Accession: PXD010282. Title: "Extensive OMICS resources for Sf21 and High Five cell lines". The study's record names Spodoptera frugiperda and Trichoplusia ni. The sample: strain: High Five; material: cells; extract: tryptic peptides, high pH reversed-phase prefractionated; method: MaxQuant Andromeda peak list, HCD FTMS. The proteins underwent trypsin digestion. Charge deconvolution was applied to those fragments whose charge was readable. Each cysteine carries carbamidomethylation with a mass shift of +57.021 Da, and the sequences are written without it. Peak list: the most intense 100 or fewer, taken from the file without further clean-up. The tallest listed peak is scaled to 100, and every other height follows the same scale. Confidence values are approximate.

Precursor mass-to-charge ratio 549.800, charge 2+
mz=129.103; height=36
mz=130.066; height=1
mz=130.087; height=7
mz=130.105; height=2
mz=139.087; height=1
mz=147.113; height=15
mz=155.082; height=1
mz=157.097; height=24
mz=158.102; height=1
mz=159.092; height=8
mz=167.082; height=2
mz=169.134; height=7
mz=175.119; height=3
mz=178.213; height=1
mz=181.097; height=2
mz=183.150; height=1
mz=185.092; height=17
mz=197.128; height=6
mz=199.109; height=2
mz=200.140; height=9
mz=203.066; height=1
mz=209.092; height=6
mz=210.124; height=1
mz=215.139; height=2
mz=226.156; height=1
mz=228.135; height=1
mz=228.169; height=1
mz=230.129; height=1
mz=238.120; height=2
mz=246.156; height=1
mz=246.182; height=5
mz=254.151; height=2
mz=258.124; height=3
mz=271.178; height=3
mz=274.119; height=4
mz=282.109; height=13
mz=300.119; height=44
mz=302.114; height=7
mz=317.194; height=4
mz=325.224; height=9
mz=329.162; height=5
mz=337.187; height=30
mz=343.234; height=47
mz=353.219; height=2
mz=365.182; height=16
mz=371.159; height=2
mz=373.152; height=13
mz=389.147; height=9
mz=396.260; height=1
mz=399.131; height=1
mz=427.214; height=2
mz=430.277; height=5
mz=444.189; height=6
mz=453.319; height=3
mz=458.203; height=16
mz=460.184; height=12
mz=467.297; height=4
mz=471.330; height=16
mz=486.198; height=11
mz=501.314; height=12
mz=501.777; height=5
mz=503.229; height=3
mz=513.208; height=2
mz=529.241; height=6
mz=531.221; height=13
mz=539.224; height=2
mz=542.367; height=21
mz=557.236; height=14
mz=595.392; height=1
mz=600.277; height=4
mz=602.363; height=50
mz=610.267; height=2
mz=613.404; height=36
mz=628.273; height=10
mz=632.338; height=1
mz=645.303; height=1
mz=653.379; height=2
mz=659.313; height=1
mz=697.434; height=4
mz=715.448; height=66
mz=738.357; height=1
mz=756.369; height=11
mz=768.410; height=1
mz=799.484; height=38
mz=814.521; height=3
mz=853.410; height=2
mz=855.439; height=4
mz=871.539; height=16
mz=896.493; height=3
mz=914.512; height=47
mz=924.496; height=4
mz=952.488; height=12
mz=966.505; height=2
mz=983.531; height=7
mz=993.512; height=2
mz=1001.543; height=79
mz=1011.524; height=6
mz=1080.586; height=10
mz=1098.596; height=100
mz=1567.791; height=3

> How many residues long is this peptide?
Residues: 10.

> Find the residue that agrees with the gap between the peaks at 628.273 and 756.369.
Measured gap 128.096 versus residue mass 128.095: a match to lysine (K).

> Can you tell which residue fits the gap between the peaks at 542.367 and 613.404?
Delta = 71.037; match: alanine (A) (residue mass 71.037).

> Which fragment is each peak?
| m/z | ion |
|---|---|
| 147.113 | y1 +K |
| 246.182 | y2 +V |
| 343.234 | y3 +P |
| 471.330 | y4 +K |
| 542.367 | y5 +A |
| 613.404 | y6 +A |
| 799.484 | y7 +W |
| 914.512 | y8 +D |
| 1001.543 | y9 +S |
| 185.092 | b2 +PS |
| 300.119 | b3 +D |
| 486.198 | b4 +W |
| 557.236 | b5 +A |
| 628.273 | b6 +A |
| 756.369 | b7 +K |
| 427.214 | b8++ +P |
| 952.488 | b9 +V |
| 129.103 | y1-H2O |
| 130.087 | y1-NH3 |
| 228.169 | y2-H2O |
| 325.224 | y3-H2O |
| 453.319 | y4-H2O |
| 896.493 | y8-H2O |
| 983.531 | y9-H2O |
| 167.082 | b2-H2O |
| 282.109 | b3-H2O |
| 539.224 | b5-H2O |
| 610.267 | b6-H2O |
| 738.357 | b7-H2O |
| 157.097 | a2 |
| 458.203 | a4 |
| 529.241 | a5 |
| 600.277 | a6 |
| 924.496 | a9 |
| 1098.596 | precursor |
| 169.134 | int PV-CO |
| 197.128 | int PV |
| 200.140 | int AK |
| 203.066 | int SD |
| 226.156 | int KP |
| 230.129 | int WA-CO |
| 258.124 | int WA |
| 271.178 | int AAK |
| 274.119 | int DW-CO |
| 302.114 | int DW |
| 329.162 | int WAA |
| 373.152 | int DWA |
| 389.147 | int SDW |
| 396.260 | int AKPV |
| 444.189 | int DWAA |
| 460.184 | int SDWA |
| 159.092 | immonium W |
| 130.105 | y1-H2O iso1 |
| 158.102 | a2 iso1 |

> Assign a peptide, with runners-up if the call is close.
PSDWAAKPVK, confident

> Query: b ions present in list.
b2, b3, b4, b5, b6, b7, b8 and b9.

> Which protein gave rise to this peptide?
Protein disulfide-isomerase (LOC113501048, A0A7E5WAY7, Trichoplusia ni), residues 359 to 368.